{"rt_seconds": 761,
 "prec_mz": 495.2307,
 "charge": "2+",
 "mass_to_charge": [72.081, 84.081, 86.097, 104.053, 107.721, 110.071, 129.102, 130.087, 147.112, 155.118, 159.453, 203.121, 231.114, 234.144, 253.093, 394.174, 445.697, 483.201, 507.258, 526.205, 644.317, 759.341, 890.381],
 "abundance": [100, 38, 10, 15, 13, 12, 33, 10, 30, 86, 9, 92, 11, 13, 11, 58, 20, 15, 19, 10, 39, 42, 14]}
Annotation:
147.112  y1 +K
234.144  y2 +S
394.174  y3 +C(cam)
507.258  y4 +I
644.317  y5 +H
759.341  y6 +N(deam)
890.381  y7 +M
445.697  y7 2+
231.114  b2 +VM
483.201  b4 +N(deam)H
129.102  y1-H2O
130.087  y1-NH3
203.121  a2
253.093  internal N(deam)H
526.205  internal N(deam)HIC(cam)
72.081  immonium V
84.081  immonium K-NH3
86.097  immonium L/I
104.053  immonium M
110.071  immonium H
Candidates: {"VMN(deam)HIC(cam)SK": "99%"}
Modified residues: deamidation on N3 and carbamidomethylation on C6; Molecular formula: C40H68N12O13S2; Calculated monoisotopic mass: 988.4470 Da; Error: -0.2 ppm; Backbone bonds with an ion: 7 of 7; Protein's organism: Homo sapiens; Measured neutral mass: 988.447 Da; Order not shown by the fragments: none

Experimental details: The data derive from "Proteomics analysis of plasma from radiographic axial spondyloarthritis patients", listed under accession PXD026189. The sample under study is from Homo sapiens. Recorded for this sample: material: depleted plasma; treatment: adalimumab; clinical group: axial spondyloarthritis, non-responder. Proteins were subjected to digestion with trypsin. Instrument for these spectra: Q Exactive HF.